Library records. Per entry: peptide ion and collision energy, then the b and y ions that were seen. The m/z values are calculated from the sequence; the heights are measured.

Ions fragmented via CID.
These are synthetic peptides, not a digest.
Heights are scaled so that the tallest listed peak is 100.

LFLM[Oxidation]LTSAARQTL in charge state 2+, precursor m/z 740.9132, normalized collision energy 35
233.150	8	y2
261.160	8	b2
361.208	4	y3
374.244	7	b3
517.309	45	y4
521.279	18	b4
554.295	6	y10^2
560.813	12	b10^2
588.346	39	y5
610.837	50	y11^2
624.842	27	b11^2
634.363	20	b5
659.383	26	y6
675.366	100	b12^2
684.371	17	y12^2
746.416	31	y7
822.443	6	b7
847.463	45	y8
893.480	13	b8
960.547	25	y9
964.517	19	b9
1107.583	12	y10
1120.618	31	b10
1220.667	9	y11
1248.677	15	b11

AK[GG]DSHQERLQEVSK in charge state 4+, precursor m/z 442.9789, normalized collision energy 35
314.182	2	b2
327.154	1	b5^2
333.213	1	y3
418.558	2	y10^3
429.209	100	b3
430.253	4	y7^2
447.569	5	y11^3
479.567	3	b11^3
485.911	12	y12^3
494.775	2	y8^2
512.590	1	b12^3
541.601	3	b13^3
558.804	13	y9^2
566.624	3	y13^3
718.847	2	b11^2
728.363	2	y12^2
768.382	1	b12^2

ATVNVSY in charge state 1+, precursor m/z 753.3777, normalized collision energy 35
269.113	3	y2
272.160	2	b3
368.182	15	y3
386.203	12	b4
482.225	10	y4
485.272	100	b5
572.304	70	b6
581.293	7	y5
682.341	3	y6

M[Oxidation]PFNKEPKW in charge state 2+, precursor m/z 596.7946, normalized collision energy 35
205.097	7	y1
245.095	8	b2
333.192	6	y2
344.195	1	y5^2
392.164	8	b3
430.245	65	y3
474.751	20	y7^2
494.750	100	b8^2
506.207	5	b4
523.277	14	y8^2
559.287	8	y4
634.302	8	b5
687.382	8	y5
763.344	54	b6
801.425	13	y6
860.397	3	b7
948.494	10	y7
988.492	7	b8
1045.547	4	y8

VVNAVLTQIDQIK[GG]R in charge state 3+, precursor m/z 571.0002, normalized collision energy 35
199.144	4	b2
313.187	2	b3
384.224	3	b4
417.257	3	y2
443.759	1	y6^2
483.293	3	b5
507.788	1	y7^2
530.341	2	y3
558.312	4	y8^2
596.377	2	b6
614.854	14	y9^2
658.399	2	y4
664.388	15	y10^2
699.907	18	y11^2
756.928	100	y12^2
773.426	2	y5
806.462	6	y13^2

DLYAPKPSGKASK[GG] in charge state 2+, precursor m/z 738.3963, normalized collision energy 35
229.118	4	b2
261.156	8	y1
348.188	14	y2
392.182	24	b3
393.213	3	b7^2
419.225	7	y3
458.764	5	y8^2
463.219	10	b4
507.291	22	y9^2
542.809	26	y10^2
547.320	2	y4
560.271	6	b5
564.806	2	b11^2
604.341	3	y5
624.341	24	y11^2
680.883	22	y12^2
691.373	3	y6
788.426	67	y7
916.521	7	y8
1013.574	100	y9
1057.568	12	b10
1084.611	14	y10
1128.605	7	b11
1215.637	10	b12
1247.674	3	y11

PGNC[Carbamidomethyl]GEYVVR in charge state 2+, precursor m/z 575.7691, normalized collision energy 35
175.119	11	y1
269.124	20	b3
274.187	17	y2
373.256	21	y3
429.155	16	b4
441.711	8	y7^2
486.177	2	b5
498.732	11	y8^2
527.243	4	y9^2
536.319	58	y4
615.219	17	b6
665.362	17	y5
722.383	100	y6
778.282	10	b7
877.351	13	b8
882.414	51	y7
976.419	20	b9
996.457	40	y8
1053.478	59	y9

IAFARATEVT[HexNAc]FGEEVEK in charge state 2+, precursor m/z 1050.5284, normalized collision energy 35
375.224	30	y3
403.234	1	b4
480.269	1	b9^2
504.266	39	y4
559.335	22	b5
571.267	2	y8^2
620.801	2	y9^2
630.372	11	b6
633.309	10	y5
685.322	1	y10^2
690.330	36	y6
705.867	5	b11^2
731.420	15	b7
734.378	2	b12^2
735.846	2	y11^2
771.365	4	y12^2
798.899	6	b13^2
837.399	56	y7
849.415	4	y13^2
860.462	91	b8
884.934	13	y14^2
912.954	20	b15^2
958.468	10	y15^2
959.531	100	b9
977.476	17	b16^2
993.986	7	y16^2
1141.526	22	y8
1240.594	30	y9
1263.658	22	b10
1369.637	13	y10
1410.726	17	b11
1467.748	5	b12
1470.685	3	y11
1541.722	6	y12
1596.790	29	b13
1725.833	27	b14
1768.860	11	y14
1824.901	28	b15
1953.944	19	b16

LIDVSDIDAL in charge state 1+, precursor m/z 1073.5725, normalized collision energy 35
342.202	2	b3
431.250	2	y4
441.271	4	b4
528.303	6	b5
633.309	5	y6
643.330	26	b6
732.377	3	y7
756.414	45	b7
847.404	5	y8
871.441	36	b8
942.478	100	b9
960.488	2	y9